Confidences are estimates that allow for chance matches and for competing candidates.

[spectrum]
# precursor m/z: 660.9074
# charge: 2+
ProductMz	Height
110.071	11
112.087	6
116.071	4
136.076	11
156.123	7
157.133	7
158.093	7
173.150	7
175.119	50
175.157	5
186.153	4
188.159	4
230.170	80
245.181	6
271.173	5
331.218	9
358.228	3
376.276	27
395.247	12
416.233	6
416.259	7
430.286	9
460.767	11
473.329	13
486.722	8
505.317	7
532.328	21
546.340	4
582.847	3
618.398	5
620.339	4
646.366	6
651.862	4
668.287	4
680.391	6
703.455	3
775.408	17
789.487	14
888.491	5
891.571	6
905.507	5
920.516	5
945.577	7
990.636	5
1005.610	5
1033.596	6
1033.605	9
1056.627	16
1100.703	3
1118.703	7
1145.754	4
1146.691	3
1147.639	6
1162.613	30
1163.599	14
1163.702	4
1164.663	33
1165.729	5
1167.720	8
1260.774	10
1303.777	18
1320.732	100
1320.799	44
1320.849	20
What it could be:
1) (tmt)-SK(tmt)DMIIR (confidence 85%)
Mods: a TMT 6/10/11-plex tag on the N-terminus and a TMT 6/10/11-plex tag on K2
Calculated mass: 1319.8001 Da
Bonds covered: 4 of 6
Protein: Medium-chain acyl-CoA ligase ACSF2, mitochondrial (ACSF2, Q96CM8)
Residues: 509-515
Observed mass: 1319.800 Da
Order not shown by the fragments: S1-D3
Ions assigned:
- y1+, 175.119
- y4+, 532.328
- b3+, 789.487
- b4++, 460.767
- b5+, 1033.605
- b6+, 1146.691
- y1-NH3+, 158.093
- y2-NH3+, 271.173
- a5+, 1005.610
- a6+, 1118.703
- prec+, 1320.799
- immonium R-NH3, 112.087
- whole tag, 230.170

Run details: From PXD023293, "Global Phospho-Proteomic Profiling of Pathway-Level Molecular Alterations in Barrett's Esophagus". The sample under study is from Homo sapiens. Recorded for this sample: material: esophageal biopsy; multiplexed: Barrett's esophagus, paired adjacent normal and non-Barrett's control biopsies. Cleaved with trypsin. The instrument in this experiment was Q Exactive HF-X. Where isotope peaks gave a fragment's charge, it was converted to its singly charged m/z.